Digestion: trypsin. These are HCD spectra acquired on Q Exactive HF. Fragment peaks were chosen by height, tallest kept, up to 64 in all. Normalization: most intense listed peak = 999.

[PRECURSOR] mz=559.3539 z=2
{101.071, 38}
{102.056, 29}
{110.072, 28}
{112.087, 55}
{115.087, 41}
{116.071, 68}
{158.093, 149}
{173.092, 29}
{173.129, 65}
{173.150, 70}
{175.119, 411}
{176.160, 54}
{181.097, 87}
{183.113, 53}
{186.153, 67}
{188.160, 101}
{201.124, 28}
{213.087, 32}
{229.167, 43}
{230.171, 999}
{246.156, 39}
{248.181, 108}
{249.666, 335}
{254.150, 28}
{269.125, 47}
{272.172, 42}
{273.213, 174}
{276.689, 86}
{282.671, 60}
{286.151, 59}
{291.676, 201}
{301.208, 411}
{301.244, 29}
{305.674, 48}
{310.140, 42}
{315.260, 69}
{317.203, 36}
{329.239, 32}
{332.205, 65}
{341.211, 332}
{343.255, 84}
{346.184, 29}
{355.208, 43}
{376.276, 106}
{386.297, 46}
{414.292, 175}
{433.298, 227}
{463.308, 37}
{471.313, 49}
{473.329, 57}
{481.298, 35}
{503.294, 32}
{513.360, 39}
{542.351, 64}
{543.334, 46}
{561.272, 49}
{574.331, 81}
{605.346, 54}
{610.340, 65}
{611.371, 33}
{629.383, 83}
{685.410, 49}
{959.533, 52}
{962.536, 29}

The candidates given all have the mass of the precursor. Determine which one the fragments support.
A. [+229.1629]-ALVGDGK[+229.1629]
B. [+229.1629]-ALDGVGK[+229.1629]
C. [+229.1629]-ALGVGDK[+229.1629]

Which one? A, [+229.1629]-ALVGDGK[+229.1629]. b and y ion matches: 7 for A, 5 for B and 4 for C.

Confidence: fairly high, 95%
Assigned peaks:
mz,ion
230.171,cleaved tag
273.213,a1
301.208,b1
376.276,y1
386.297,a2
414.292,b2
433.298,y2
513.360,b3
605.346,y4
685.410,b5